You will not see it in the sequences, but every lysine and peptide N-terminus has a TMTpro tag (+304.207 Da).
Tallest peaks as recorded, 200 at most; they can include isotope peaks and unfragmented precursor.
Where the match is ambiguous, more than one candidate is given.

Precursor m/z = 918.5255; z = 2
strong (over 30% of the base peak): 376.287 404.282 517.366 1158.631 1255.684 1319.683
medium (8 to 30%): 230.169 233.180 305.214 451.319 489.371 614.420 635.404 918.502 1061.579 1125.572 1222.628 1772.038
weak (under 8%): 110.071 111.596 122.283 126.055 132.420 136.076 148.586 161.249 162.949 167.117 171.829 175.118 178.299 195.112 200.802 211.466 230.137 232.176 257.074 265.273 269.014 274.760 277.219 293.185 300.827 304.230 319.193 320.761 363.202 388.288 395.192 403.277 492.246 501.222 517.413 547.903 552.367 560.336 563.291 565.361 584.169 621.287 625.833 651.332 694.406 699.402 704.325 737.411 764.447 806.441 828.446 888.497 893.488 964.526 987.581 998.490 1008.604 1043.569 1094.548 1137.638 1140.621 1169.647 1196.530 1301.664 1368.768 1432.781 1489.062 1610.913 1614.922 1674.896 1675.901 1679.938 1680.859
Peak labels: 451.319: y1 | 552.367: y2 | 699.402: y3 | 828.446: y4 | 1125.572: y7 | 563.291: y7++ | 1222.628: y8 | 1319.683: y9 | 404.282: b1 | 517.366: b2 | 614.420: b3 | 1008.604: b7 | 1137.638: b8 | 635.404: y3-CH4SO | 764.447: y4-CH4SO | 893.488: y5-CH4SO | 964.526: y6-CH4SO | 1061.579: y7-CH4SO | 1158.631: y8-CH4SO | 1255.684: y9-CH4SO | 1301.664: y9-H2O | 1368.768: y10-CH4SO | 376.287: a1 | 489.371: a2 | 167.117: int PP-CO | 195.112: int PP | 363.202: int PPPA | 395.192: int PPAE | 492.246: int PPPAE | 621.287: int PPPAEE | 305.214: tag ion
ID: VLPPPAEEM[+15.9949]TK 0.99
Calculated mass: 1835.0360 Da
Mass error: +0.3 ppm
Matched intensity: 74%
Bond coverage: 8 of 10
Measured neutral mass: 1835.036 Da
Residues whose order the peaks leave open: P5-E7

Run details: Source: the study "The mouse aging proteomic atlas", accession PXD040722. The sample analysed here came from Mus musculus. Proteomic atlas of aging across eight mouse tissues (aorta, brain, heart, kidney, liver, lung, gastrocnemius muscle, abdominal skin) from male mice aged 6, 15, 24 and 30 months, with 4 biological replicates per age. Whole-tissue lysates and, for five tissues, a low-soluble protein-enriched fraction were analysed with TMT16plex labelling, so each multiplexed run combines all ages. Sample conditions: strain: C57BL/6J; genotype: wild type; mixed in run: ages 6, 15, 24 and 30 months. Cleavage enzyme: trypsin. Measurements were performed with Orbitrap Fusion Lumos as the instrument.